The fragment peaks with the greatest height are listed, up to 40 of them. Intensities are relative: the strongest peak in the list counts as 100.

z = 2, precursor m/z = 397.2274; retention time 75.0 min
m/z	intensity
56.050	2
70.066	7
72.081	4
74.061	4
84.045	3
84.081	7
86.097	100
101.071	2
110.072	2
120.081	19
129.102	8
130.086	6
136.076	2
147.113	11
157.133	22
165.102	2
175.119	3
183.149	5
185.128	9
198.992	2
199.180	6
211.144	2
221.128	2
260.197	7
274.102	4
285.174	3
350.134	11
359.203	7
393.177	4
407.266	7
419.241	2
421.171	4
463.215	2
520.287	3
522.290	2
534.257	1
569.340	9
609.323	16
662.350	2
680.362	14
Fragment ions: imm(L/I) 86.097, a2 157.133, imm(F) 120.081, y5 609.323, y6 680.362, y1 147.113, int(SDF) 350.134, b2 185.128, y1-H2O 129.102, y2 260.197, imm(K-NH3) 84.081, y3 407.266, y1-NH3 130.086, int(ASDF) 421.171, int(ASD) 274.102, y6-H2O 662.350, y4 522.290, b5 534.257
Suggested sequence: LASDFLK
Est. probability: 0.99
Close rivals: none close
Mods: none; Mass error: +2.6 ppm; Share of listed intensity explained: 77%; Bonds covered: 6 of 6; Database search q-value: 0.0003; Protein match: SED5-binding protein 3 (SFB3, P38810); Residues the ladder does not order: none

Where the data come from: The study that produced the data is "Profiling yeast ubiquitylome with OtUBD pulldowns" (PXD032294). The specimen is from Saccharomyces cerevisiae. Protease for the digest: trypsin. Spectra were acquired on Q Exactive.